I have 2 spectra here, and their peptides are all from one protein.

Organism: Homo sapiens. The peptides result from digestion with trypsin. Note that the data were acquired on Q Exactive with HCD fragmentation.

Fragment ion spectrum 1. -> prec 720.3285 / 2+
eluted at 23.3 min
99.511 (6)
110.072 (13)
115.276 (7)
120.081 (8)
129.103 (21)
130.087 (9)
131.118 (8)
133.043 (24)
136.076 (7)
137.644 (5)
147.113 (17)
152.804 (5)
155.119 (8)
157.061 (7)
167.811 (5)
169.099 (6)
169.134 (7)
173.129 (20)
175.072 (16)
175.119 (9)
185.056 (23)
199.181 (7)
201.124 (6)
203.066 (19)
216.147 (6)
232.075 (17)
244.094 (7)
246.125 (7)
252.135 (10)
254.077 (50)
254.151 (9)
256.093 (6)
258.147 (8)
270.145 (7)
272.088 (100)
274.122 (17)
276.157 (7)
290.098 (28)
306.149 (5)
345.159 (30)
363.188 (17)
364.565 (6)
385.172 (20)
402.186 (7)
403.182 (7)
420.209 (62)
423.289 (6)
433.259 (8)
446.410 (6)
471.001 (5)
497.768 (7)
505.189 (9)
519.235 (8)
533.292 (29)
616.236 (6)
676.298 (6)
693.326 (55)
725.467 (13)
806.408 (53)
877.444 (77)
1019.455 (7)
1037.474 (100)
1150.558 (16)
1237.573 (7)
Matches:
1. N[Deamidated]SSLC[Carbamidomethyl]ALC[Carbamidomethyl]IGSEK, almost certain, 99%
Fragment matches:
m/z 129.103: y1-H2O+
m/z 130.087: y1-NH3+
m/z 133.043: immonium C(cam)
m/z 147.113: y1+
m/z 173.129: int. SL-CO
m/z 175.072: a2+
m/z 185.056: b2-H2O+
m/z 201.124: int. SL
m/z 203.066: b2+
m/z 232.075: int. C[Carbamidomethyl]A
m/z 246.125: int. LC[Carbamidomethyl]-CO
m/z 258.147: y2-H2O+
m/z 272.088: b3-H2O+
m/z 274.122: int. LC[Carbamidomethyl]
m/z 276.157: y2+
m/z 290.098: b3+
m/z 345.159: int. LC[Carbamidomethyl]A
m/z 363.188: y3+
m/z 385.172: b4-H2O+
m/z 403.182: b4+
m/z 420.209: y4+
m/z 505.189: int. C[Carbamidomethyl]ALC[Carbamidomethyl]
m/z 533.292: y5+
m/z 616.236: b6-H2O+
m/z 676.298: y6-NH3+
m/z 693.326: y6+
m/z 806.408: y7+
m/z 877.444: y8+
m/z 1037.474: y9+
m/z 1150.558: y10+

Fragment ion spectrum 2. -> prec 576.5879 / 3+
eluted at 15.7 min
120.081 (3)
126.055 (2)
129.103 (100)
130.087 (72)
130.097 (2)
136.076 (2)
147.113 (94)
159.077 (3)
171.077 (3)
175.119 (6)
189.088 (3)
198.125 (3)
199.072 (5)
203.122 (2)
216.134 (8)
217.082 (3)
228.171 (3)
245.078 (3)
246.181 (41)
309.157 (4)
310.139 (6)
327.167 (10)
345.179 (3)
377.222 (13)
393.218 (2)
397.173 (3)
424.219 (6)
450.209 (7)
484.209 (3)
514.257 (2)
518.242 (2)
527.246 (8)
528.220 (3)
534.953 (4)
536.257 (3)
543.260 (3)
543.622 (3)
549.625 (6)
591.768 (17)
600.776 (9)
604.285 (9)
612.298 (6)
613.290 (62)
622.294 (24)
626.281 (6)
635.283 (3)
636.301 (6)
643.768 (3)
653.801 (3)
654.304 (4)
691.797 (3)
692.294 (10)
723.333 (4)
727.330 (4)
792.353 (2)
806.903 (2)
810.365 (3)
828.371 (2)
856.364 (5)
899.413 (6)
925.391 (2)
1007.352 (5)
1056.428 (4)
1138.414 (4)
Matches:
1. ESKPPDSSKDEC[Trioxidation]MVK, highly likely, 90%
Fragment matches:
m/z 129.103: y1-H2O+
m/z 130.087: y1-NH3+
m/z 147.113: y1+
m/z 189.088: a2+
m/z 198.125: int. SK-H2O
m/z 199.072: b2-H2O+
m/z 216.134: int. SK
m/z 217.082: b2+
m/z 228.171: y2-H2O+
m/z 245.078: int. DE
m/z 246.181: y2+
m/z 310.139: int. PPD
m/z 327.167: b3-H2O+
m/z 345.179: b3+
m/z 377.222: y3+
m/z 397.173: int. PPDS
m/z 424.219: b4-H2O+
m/z 527.246: b10-H2O++
m/z 528.220: y4+
m/z 536.257: b10++
m/z 591.768: b11-H2O++
m/z 600.776: b11++
m/z 612.298: int. PPDSSK
m/z 636.301: b6-H2O+
m/z 643.768: y11++
m/z 654.304: b6+
m/z 692.294: y12++
m/z 723.333: b7-H2O+
m/z 810.365: b8-H2O+
m/z 828.371: b8+
m/z 1056.428: y9-H2O+

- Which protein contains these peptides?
  Serotransferrin (TF, Q29443, Bos taurus).

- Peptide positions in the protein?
  ESKPPDSSKDECMVK (351-365), NSSLCALCIGSEK (514-526).

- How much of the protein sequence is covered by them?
  The protein has 704 residues and they cover 28 of them (4%).